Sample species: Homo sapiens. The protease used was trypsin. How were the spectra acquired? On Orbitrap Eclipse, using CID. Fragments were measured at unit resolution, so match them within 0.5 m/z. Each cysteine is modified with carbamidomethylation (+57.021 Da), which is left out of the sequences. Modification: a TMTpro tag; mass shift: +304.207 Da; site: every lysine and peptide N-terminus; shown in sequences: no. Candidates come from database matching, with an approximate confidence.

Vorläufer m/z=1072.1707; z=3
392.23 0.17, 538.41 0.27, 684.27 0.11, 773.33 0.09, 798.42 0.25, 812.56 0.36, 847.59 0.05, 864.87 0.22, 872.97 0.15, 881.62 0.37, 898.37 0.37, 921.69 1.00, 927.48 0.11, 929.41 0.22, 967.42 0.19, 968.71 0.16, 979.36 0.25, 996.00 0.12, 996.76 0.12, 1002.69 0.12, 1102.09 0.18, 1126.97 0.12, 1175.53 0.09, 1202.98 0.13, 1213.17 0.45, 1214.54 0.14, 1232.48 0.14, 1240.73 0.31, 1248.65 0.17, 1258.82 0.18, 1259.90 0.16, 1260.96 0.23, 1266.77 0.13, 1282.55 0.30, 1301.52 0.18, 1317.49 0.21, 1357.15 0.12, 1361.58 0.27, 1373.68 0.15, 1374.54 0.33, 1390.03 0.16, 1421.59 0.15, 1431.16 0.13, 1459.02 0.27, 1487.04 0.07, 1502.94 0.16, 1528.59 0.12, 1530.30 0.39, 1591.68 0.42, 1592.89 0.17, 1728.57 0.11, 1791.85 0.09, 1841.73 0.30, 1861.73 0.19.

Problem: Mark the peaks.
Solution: 392.23 b1, 538.41 y2, 684.27 b3, 812.56 y11 2+, 864.87 b12 2+, 881.62 y5, 921.69 b13 2+, 927.48 b5, 979.36 y14 2+, 1232.48 b18 2+, 1240.73 b8-H2O, 1258.82 b8, 1259.90 b8 iso1, 1282.55 b19 2+, 1361.58 a9, 1373.68 y9, 1487.04 y10, 1591.68 b11, 1728.57 b12, 1841.73 b13

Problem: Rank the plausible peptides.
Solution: SYEDQLSMMSDHLCSMNETLSK (near certain, 99%)